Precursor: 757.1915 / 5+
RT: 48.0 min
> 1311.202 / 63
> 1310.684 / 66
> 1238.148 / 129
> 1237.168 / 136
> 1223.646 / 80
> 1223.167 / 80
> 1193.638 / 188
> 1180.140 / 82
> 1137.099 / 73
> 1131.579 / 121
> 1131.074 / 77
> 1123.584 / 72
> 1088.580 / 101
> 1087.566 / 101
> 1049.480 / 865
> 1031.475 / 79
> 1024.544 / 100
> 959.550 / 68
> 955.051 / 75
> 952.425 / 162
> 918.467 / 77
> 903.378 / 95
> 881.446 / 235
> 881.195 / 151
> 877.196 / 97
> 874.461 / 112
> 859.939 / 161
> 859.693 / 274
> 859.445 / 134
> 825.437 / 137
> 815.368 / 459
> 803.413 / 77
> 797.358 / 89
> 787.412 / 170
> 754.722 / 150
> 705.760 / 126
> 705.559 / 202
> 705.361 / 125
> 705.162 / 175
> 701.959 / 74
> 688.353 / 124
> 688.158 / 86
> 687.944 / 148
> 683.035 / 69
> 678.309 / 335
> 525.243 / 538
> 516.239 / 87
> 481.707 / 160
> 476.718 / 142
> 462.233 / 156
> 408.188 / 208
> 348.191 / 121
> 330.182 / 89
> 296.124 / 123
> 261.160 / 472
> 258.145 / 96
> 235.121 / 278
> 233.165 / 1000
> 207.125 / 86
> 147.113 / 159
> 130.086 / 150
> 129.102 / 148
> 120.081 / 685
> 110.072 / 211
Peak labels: 110.072 immonium H; 120.081 immonium F; 129.102 y1-H2O; 130.086 y1-NH3; 147.113 y1; 233.165 a2; 258.145 y2-H2O; 261.160 b2; 330.182 b3-H2O; 348.191 b3; 408.188 y6²⁺; 462.233 y3; 476.718 y7²⁺; 516.239 y8-H2O²⁺; 525.243 y8²⁺; 678.309 y5; 705.162 y28⁵⁺; 705.361 y28⁵⁺+i; 705.559 y28⁵⁺+2i; 705.760 y28⁵⁺+3i; 797.358 y6-H2O; 815.368 y6; 952.425 y7; 1031.475 y8-H2O; 1049.480 y8; 1310.684 b21²⁺
Likeliest peptide: IFSPEHDIFRKSVRKFFQEEVIPHHSEWEK (90%)
Modifications: none; Molecular formula: C176H257N47O47; Calculated mass: 3780.9165 Da; Intensity explained: 60%; Bond coverage: 9 of 29; Species: Homo sapiens

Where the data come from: This sample is of Homo sapiens origin. The digesting enzyme was trypsin. MS/MS fragmentation: HCD.